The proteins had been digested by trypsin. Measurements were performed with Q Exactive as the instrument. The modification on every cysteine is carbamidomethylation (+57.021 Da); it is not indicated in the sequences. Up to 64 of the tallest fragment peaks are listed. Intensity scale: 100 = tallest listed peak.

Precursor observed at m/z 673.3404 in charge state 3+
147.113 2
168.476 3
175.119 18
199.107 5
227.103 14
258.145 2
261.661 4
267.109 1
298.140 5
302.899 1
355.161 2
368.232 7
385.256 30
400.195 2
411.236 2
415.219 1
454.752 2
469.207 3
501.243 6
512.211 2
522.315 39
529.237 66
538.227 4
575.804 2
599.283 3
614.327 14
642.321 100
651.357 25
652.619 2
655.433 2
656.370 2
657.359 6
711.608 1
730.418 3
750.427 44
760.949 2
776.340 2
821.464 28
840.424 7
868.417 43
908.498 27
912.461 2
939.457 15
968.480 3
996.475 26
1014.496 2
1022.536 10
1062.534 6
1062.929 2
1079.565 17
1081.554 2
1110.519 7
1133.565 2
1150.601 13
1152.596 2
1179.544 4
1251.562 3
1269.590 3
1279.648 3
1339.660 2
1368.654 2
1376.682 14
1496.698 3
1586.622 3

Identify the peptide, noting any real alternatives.
RENEIPEAGNSAVEHPIR - high

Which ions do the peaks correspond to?
175.12 is y_1, 385.26 is y_3, 522.32 is y_4, 261.66 is y_4++, 651.36 is y_5, 750.43 is y_6, 821.46 is y_7, 411.24 is y_7++, 908.50 is y_8, 454.75 is y_8++, 1022.54 is y_9, 1079.57 is y_10, 1150.60 is y_11, 575.80 is y_11++, 1279.65 is y_12, 1376.68 is y_13, 400.20 is b_3, 529.24 is b_4, 642.32 is b_5, 868.42 is b_7, 939.46 is b_8, 996.48 is b_9, 1110.52 is b_10, 599.28 is b_11++, 1496.70 is b_14, 368.23 is y_3-NH3, 1062.53 is y_10-NH3, 1133.57 is y_11-NH3, 512.21 is b_4-NH3, 1179.54 is b_11-H2O, 1251.56 is b_12-NH3, 501.24 is a_4, 614.33 is a_5, 840.42 is a_7, 968.48 is a_9, 199.11 is int. PE-CO, 227.10 is int. PE, 258.15 is int. SAV, 267.11 is int. EH, 298.14 is int. PEA, 355.16 is int. PEAG, 469.21 is int. PEAGN

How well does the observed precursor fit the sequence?
The expected m/z is 673.3398, making the error +0.8 ppm.

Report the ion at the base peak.
The peak at m/z 642.321 is assigned to b_5, which represents the first 5 residues (RENEI), charge 1+.

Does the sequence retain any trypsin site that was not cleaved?
The missed-cleavage count is 1, with no cut after R1.